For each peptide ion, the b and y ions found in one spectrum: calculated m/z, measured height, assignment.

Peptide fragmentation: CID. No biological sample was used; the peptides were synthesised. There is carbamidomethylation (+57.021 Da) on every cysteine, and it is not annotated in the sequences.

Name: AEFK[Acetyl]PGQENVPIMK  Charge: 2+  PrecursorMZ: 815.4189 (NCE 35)
{278.153, 2} y2
{348.155, 3} b3
{488.290, 35} y4
{518.261, 27} b4
{556.792, 2} y10^2
{587.359, 2} y5
{641.845, 17} y11^2
{701.401, 3} y6
{715.379, 17} y12^2
{779.900, 1} y13^2
{800.394, 4} b7
{830.444, 4} y7
{929.436, 2} b8
{958.503, 1} y8
{1015.524, 3} y9
{1043.479, 2} b9
{1112.577, 100} y10
{1142.548, 29} b10
{1352.684, 2} b12
{1483.725, 3} b13

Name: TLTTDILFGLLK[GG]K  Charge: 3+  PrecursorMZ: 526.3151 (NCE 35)
{215.139, 13} b2
{308.213, 2} y4^2
{316.187, 1} b3
{336.724, 4} y5^2
{389.251, 8} y2
{410.258, 16} y6^2
{466.800, 4} y7^2
{502.335, 16} y3
{615.419, 5} y4
{631.379, 7} y10^2
{645.345, 3} b6
{672.440, 14} y5
{681.903, 100} y11^2
{738.445, 2} y12^2
{758.429, 5} b7
{819.509, 6} y6
{962.519, 2} b9

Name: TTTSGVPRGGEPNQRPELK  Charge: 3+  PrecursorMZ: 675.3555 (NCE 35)
{203.103, 1} b2
{260.197, 7} y2
{486.292, 2} y4
{491.277, 22} y8^2
{627.807, 2} b13^2
{642.393, 8} y5
{739.397, 20} y13^2
{769.887, 2} b15^2
{770.452, 1} y6
{788.931, 4} y14^2
{817.442, 21} y15^2
{818.414, 7} b16^2
{860.958, 33} y16^2
{882.935, 47} b17^2
{884.495, 15} y7
{911.482, 100} y17^2
{914.469, 1} b10
{939.477, 8} b18^2
{962.006, 2} y18^2
{981.548, 2} y8
{1043.512, 7} b11